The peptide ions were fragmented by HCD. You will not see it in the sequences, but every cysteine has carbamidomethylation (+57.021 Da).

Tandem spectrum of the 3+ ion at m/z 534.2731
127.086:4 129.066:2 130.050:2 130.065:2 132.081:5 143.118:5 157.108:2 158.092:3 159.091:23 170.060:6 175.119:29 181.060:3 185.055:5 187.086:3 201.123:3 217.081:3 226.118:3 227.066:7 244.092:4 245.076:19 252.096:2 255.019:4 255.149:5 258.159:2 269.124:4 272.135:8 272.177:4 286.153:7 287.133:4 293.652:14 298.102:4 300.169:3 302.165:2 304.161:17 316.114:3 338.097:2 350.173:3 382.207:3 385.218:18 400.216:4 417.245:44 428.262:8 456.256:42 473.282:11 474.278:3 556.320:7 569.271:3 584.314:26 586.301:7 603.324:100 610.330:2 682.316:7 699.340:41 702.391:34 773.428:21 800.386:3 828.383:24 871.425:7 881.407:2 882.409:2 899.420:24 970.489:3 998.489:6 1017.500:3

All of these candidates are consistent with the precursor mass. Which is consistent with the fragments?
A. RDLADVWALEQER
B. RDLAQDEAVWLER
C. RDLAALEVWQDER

Candidate B, RDLAQDEAVWLER.

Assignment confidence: secure, 99%
Fragment assignments: 175.12 = y(1), 304.16 = y(2), 417.25 = y(3), 603.32 = y(4), 302.17 = y(4)^2+, 702.39 = y(5), 773.43 = y(6), 1017.50 = y(8), 272.14 = b(2), 385.22 = b(3), 456.26 = b(4), 584.31 = b(5), 699.34 = b(6), 350.17 = b(6)^2+, 828.38 = b(7), 899.42 = b(8), 998.49 = b(9), 157.11 = y(1)-H2O, 158.09 = y(1)-NH3, 286.15 = y(2)-H2O, 287.13 = y(2)-NH3, 400.22 = y(3)-NH3, 586.30 = y(4)-NH3, 293.65 = y(4)-NH3^2+, 682.32 = b(6)-NH3, 881.41 = b(8)-H2O, 428.26 = a(4), 556.32 = a(5), 800.39 = a(7), 871.43 = a(8), 970.49 = a(9), 217.08 = DE-CO internal, 227.07 = DE-H2O internal, 244.09 = QD internal, 245.08 = DE internal, 272.18 = WL-CO internal, 298.10 = DEA-H2O internal, 300.17 = WL internal, 316.11 = DEA internal, 159.09 = Imm-W, 882.41 = b(8)-H2O isotope